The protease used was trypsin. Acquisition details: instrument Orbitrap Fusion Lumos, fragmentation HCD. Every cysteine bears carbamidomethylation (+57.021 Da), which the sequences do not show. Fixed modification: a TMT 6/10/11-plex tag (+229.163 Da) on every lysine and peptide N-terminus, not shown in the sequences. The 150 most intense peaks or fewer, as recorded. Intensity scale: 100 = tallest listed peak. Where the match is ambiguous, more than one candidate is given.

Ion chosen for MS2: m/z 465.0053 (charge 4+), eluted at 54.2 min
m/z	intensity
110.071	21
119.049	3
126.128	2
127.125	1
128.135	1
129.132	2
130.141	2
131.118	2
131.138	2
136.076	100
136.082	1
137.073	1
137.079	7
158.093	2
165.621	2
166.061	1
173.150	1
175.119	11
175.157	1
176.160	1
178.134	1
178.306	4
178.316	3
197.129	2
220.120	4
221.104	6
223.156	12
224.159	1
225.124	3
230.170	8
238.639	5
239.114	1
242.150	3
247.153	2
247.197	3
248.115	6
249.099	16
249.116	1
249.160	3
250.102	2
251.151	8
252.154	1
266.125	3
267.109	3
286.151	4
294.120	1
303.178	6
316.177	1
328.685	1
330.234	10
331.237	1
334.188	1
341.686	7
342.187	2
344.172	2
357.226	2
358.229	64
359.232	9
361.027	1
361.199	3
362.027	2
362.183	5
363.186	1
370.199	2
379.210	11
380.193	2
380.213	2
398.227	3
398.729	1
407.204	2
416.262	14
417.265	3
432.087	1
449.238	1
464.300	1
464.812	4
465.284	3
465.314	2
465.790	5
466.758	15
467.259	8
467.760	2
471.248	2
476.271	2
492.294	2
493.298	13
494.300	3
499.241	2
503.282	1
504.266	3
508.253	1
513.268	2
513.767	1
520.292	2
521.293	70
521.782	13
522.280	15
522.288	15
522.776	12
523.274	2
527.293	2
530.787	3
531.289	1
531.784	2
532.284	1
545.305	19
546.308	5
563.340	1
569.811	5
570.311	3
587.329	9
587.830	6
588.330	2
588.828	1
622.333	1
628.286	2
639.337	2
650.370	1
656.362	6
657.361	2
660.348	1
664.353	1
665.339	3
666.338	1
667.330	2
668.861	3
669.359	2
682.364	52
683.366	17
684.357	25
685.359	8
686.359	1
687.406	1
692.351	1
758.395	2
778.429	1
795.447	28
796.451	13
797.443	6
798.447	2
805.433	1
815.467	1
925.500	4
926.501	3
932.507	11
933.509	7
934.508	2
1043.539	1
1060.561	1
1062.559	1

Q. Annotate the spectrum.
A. 175.119 y1+; 303.178 y2+; 416.262 y3+; 545.305 y4+; 682.364 y5+; 341.686 y5++; 795.447 y6+; 398.227 y6++; 932.507 y7+; 466.758 y7++; 1060.561 y8+; 530.787 y8++; 587.329 y9++; 668.861 y10++; 358.229 b1+; 521.293 b2+; 684.357 b3+; 797.443 b4+; 925.500 b5+; 1062.559 b6+; 531.784 b6++; 158.093 y1-NH3+; 286.151 y2-NH3+; 527.293 y4-H2O+; 664.353 y5-H2O+; 665.339 y5-NH3+; 778.429 y6-NH3+; 1043.539 y8-NH3+; 521.782 y8-H2O++; 660.348 y10-NH3++; 503.282 b2-H2O+; 504.266 b2-NH3+; 667.330 b3-NH3+; 330.234 a1+; 493.298 a2+; 656.362 a3+; 223.156 int(HI-CO); 239.114 int(HE-CO); 242.150 int(LQ); 249.099 int(HE-H2O); 251.151 int(HI); 266.125 int(QH); 267.109 int(HE); 362.183 int(IHE-H2O); 379.210 int(LQH); 380.193 int(IHE); 492.294 int(LQHI); 508.253 int(HELQ); 110.071 imm H; 136.076 imm Y; 230.170 intact tag; 126.128 reporter; 127.125 reporter; 128.135 reporter; 129.132 reporter; 130.141 reporter; 131.138 reporter; 137.079 imm Y iso1; 224.159 int(HI-CO) iso1; 250.102 int(HE-H2O) iso1; 252.154 int(HI) iso1; 331.237 a1+ iso1; 342.187 y5++ iso1; 359.232 b1+ iso1; 363.186 int(IHE-H2O) iso1; 380.213 int(LQH) iso1; 398.729 y6++ iso1; 417.265 y3+ iso1; 467.259 y7++ iso1; 467.760 y7++ iso2; 494.300 a2+ iso1; 522.280 y8-H2O++ iso1; 522.288 y8-H2O++ iso1; 531.289 y8++ iso1; 532.284 b6++ iso1; 546.308 y4+ iso1; 587.830 y9++ iso1; 588.330 y9++ iso2; 588.828 y9++ iso3; 657.361 a3+ iso1; 666.338 y5-NH3+ iso1; 669.359 y10++ iso1; 683.366 y5+ iso1; 685.359 b3+ iso1; 686.359 b3+ iso2; 796.451 y6+ iso1; 798.447 b4+ iso1; 926.501 b5+ iso1; 933.509 y7+ iso1; 934.508 y7+ iso2

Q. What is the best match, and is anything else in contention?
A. {"QYYLQHIHELQR": "99%"}

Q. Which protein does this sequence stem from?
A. 26S proteasome regulatory subunit 8 homolog A (RPT6A, Q9C5U3), residues 34 to 45.

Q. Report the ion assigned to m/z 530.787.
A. m/z 530.787 represents y8++, namely the last 8 residues (QHIHELQR), charge 2+.

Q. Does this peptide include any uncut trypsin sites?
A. No missed cleavages.

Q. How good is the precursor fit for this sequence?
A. Calculated m/z: 465.0047; error: +1.3 ppm.